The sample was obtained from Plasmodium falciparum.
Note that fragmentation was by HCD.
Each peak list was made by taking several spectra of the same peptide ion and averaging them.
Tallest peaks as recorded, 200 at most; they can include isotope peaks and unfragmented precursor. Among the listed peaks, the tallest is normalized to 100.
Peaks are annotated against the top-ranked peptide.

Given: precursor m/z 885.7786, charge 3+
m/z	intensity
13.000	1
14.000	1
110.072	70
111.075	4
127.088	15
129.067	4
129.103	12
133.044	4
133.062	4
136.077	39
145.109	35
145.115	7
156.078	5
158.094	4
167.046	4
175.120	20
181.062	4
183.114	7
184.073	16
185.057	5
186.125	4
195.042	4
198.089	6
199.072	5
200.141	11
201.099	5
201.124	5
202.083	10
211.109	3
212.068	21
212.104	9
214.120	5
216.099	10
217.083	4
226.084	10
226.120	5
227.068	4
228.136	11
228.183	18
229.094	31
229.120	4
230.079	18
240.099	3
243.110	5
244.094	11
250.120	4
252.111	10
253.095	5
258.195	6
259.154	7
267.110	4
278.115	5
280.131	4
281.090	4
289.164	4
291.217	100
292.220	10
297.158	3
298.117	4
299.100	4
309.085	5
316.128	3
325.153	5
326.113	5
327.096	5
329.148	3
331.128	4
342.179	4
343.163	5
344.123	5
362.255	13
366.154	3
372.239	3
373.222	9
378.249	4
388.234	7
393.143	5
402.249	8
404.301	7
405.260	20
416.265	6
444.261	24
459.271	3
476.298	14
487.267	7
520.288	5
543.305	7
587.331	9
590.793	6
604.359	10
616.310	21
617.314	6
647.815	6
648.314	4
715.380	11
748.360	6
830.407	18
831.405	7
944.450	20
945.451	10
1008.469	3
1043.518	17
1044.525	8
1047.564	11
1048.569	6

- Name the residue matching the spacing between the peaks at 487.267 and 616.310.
  Observed 129.043, residue mass 129.043, matched to glutamate (E).

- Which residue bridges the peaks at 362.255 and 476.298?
  A difference of 114.043 is observed; it matches asparagine (N), residue mass 114.043.

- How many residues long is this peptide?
  It has 21 residues.

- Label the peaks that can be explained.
  291.217  y_1 +K[+144.1021]
362.255  y_2 +A
476.298  y_3 +N
604.359  y_4 +Q
1047.564  y_8
258.195  b_1 +[+144.1021]-L
373.222  b_2 +D
487.267  b_3 +N
616.310  b_4 +E
715.380  b_5 +V
830.407  b_6 +D
944.450  b_7 +N
1043.518  b_8 +V
590.793  b_9++ +H
647.815  b_10++ +N
748.360  b_12++ +NS
587.331  y_4-NH3
459.271  a_3
298.117  int NNS-H2O
316.128  int NNS
325.153  int NEV-H2O
329.148  int VDN
331.128  int SEN
343.163  int NEV
366.154  int HNN
110.072  Imm-H
145.109  cleaved tag
111.075  Imm-H 13C
292.220  y_1 13C
617.314  b_4 13C
648.314  b_10++ 13C
831.405  b_6 13C
945.451  b_7 13C
1044.525  b_8 13C
1048.569  y_8 13C

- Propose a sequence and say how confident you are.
  [+144.1021]-LDNEVDNVHNNSISENIQNAK[+144.1021] (confidence 99%)